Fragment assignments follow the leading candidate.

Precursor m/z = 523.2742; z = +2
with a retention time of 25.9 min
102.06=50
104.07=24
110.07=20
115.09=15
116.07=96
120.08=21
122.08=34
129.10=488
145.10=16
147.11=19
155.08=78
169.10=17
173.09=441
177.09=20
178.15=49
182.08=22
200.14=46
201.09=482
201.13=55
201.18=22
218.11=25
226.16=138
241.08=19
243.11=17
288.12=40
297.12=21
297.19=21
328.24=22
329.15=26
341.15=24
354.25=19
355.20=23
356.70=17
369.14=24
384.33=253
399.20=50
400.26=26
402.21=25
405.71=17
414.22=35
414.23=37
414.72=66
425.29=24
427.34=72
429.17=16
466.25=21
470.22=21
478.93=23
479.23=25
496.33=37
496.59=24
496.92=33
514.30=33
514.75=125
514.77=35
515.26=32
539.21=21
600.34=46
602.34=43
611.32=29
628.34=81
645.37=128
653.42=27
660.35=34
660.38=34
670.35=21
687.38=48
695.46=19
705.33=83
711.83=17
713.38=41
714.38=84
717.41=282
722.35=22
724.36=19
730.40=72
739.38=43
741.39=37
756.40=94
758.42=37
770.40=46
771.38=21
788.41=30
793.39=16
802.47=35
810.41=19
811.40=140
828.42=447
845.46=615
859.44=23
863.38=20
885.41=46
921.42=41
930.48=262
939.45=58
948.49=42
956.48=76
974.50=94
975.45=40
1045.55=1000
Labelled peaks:
- immonium E, 102.06
- y1, 116.07
- a2, 173.09
- b2, 201.09
- y2-H2O, 226.16
- b3, 329.15
- b4-NH3, 369.14
- y7-NH3++, 414.72
- y5, 660.38
- b6, 705.33
- y6, 717.41
- b8, 930.48
- y8, 974.50
- precursor, 1045.55
Call: AEQGYRPKP - firm
Molecular formula: C46H72N14O14 | Calculated monoisotopic mass: 1044.5352 Da | Mass error: -1.3 ppm | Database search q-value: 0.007 | Protein: Trichoplein keratin filament-binding protein (TCHP, Q9BT92) | Location: 481-489 | Protein's organism: Homo sapiens | Precursor neutral mass: 1044.534 Da | Residues whose order the peaks leave open: Y5-R6, P7-K8

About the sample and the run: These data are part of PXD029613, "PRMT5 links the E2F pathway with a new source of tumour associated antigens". Sample species: Homo sapiens. The analysis was done without digesting the sample with a protease. The instrument used was Orbitrap Fusion Lumos.